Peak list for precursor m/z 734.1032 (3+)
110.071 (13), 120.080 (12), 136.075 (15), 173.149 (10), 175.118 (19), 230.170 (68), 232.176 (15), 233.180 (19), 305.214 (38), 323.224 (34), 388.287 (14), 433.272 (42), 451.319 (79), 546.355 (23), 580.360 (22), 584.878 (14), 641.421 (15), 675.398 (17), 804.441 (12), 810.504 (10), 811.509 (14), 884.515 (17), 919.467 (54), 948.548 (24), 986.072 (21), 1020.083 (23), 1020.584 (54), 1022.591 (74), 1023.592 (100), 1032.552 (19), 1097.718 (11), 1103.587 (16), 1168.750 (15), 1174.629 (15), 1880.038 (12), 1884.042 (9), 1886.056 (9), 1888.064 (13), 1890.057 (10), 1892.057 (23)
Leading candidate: [+304.2071]-QLEEDIAAK[+304.2071]E[+14.0157]K[+304.2071] (confidence 65%); or another sequence or form (confidence 35%)
Precursor neutral mass: 2199.288 Da
Assignments:
110.071 13 n/a
120.080 12 n/a
136.075 15 n/a
173.149 10 n/a
175.118 19 n/a
230.170 68 n/a
232.176 15 n/a
233.180 19 n/a
305.214 38 whole tag
323.224 34 n/a
388.287 14 n/a
433.272 42 b1
451.319 79 y1
546.355 23 b2
580.360 22 n/a
584.878 14 y5 2+
641.421 15 y6 2+
675.398 17 b3
804.441 12 b4
810.504 10 n/a
811.509 14 n/a
884.515 17 y10 2+
919.467 54 b5
948.548 24 n/a
986.072 21 n/a
1020.083 23 n/a
1020.584 54 n/a
1022.591 74 n/a
1023.592 100 n/a
1032.552 19 b6
1097.718 11 y4
1103.587 16 b7
1168.750 15 y5
1174.629 15 b8
1880.038 12 n/a
1884.042 9 n/a
1886.056 9 n/a
1888.064 13 n/a
1890.057 10 n/a
1892.057 23 n/a

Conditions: The sample analysed here came from Homo sapiens. Digestion protease: trypsin. Note that the data were acquired on Orbitrap Exploris 480 with HCD fragmentation.